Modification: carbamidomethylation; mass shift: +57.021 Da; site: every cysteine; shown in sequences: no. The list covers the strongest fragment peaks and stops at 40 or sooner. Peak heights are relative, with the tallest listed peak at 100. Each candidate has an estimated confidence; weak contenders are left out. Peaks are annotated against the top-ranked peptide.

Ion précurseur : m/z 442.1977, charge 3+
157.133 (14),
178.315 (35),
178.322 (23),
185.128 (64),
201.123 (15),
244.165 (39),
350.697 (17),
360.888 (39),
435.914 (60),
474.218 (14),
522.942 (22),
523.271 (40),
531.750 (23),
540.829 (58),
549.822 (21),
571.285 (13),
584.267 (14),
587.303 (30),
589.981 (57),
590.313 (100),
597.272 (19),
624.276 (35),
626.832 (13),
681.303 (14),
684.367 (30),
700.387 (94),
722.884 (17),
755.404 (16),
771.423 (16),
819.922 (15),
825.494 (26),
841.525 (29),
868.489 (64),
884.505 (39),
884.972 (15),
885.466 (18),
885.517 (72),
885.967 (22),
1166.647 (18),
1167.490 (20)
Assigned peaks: 531.750 = y9²⁺; 597.272 = y10²⁺ +M; 681.303 = c6; 1167.490 = c10
Best match: MMNLSSSFDHR (0.90)
Elemental formula: C54H85N17O18S2
Error: +1.0 ppm
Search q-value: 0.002
Precursor neutral mass: 1323.571 Da

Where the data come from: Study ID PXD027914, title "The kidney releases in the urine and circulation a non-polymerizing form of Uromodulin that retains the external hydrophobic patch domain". The sample: organism: Homo sapiens; method: Orbitrap Fusion Lumos, trypsin digest, EThcD. The proteins underwent trypsin digestion. Frag. method: EThcD.